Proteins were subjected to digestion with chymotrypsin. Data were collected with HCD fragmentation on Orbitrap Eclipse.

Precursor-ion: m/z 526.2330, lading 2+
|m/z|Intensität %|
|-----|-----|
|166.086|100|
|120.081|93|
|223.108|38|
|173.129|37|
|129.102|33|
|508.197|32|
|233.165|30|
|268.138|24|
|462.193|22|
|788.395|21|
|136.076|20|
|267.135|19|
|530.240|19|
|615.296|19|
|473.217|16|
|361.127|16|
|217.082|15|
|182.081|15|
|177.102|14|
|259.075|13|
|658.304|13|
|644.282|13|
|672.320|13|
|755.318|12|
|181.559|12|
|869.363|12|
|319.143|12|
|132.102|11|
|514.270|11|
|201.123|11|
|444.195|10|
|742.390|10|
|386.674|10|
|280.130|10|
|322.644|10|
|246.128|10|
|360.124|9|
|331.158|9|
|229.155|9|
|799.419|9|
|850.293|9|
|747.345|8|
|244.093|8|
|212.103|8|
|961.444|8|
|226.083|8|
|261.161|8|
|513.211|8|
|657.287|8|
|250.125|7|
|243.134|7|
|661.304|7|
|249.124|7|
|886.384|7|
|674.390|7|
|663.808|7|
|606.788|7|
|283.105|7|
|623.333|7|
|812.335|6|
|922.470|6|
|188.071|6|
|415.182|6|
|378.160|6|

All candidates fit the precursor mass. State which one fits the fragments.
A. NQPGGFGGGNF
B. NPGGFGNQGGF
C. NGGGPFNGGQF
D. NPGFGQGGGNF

Choice B (NPGGFGNQGGF).

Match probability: 99%
Fragment matches: 120.081 imm(F), 166.086 y1, 212.103 b2, 223.108 y2, 280.130 y3, 319.143 internal-FGN, 473.217 b5, 513.211 b6-NH3, 530.240 b6, 644.282 b7, 755.318 b8-NH3, 812.335 b9-NH3, 869.363 b10-NH3, 886.384 b10